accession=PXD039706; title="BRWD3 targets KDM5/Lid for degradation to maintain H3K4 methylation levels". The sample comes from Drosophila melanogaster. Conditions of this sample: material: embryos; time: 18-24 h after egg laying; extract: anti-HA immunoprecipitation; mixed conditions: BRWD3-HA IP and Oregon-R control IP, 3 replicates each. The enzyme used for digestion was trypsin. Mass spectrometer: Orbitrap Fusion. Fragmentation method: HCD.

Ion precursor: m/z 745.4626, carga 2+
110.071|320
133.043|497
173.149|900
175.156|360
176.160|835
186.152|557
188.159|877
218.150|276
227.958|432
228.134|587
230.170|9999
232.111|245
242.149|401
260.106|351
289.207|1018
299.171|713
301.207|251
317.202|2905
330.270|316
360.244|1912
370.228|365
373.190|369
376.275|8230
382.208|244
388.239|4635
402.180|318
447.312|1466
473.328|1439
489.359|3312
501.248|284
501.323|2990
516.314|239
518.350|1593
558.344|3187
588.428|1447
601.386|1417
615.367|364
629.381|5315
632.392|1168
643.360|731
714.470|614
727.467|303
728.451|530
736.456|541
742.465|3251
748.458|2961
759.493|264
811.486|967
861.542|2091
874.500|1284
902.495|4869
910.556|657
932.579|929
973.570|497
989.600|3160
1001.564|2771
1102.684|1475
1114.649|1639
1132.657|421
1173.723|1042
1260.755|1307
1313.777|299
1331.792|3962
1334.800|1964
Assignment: (tmt)-SALGALC(cam)VIK(tmt)
Match probability: 0.99
Modifications: a TMT 6/10/11-plex tag on the N-terminus, carbamidomethylation on C7 and a TMT 6/10/11-plex tag on K10; Chemical formula: C61[13C]8H122N14[15N]2O17S; Theoretical neutral mass: 1488.9104 Da; Precursor error: +0.2 ppm; Matched intensity: 77%; Cleavages seen: 9 of 9; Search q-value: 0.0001; Taxon: Drosophila melanogaster; Stretches of unproven order: none
Ions assigned: {"376.28": "y1", "489.36": "y2", "588.43": "y3", "748.46": "y4", "861.54": "y5", "932.58": "y6", "989.60": "y7", "1102.68": "y8", "1173.72": "y9", "317.20": "b1", "388.24": "b2", "501.32": "b3", "558.34": "b4", "629.38": "b5", "742.47": "b6", "902.50": "b7", "1001.56": "b8", "1114.65": "b9", "370.23": "b2-H2O", "289.21": "a1", "360.24": "a2", "473.33": "a3", "601.39": "a5", "714.47": "a6", "874.50": "a7", "973.57": "a8", "736.46": "precursor-H2O²⁺", "232.11": "int(C(cam)V-CO)", "242.15": "int(ALG)", "260.11": "int(C(cam)V)", "373.19": "int(LC(cam)V)", "402.18": "int(GALC(cam))", "133.04": "imm C(cam)", "230.17": "intact tag"}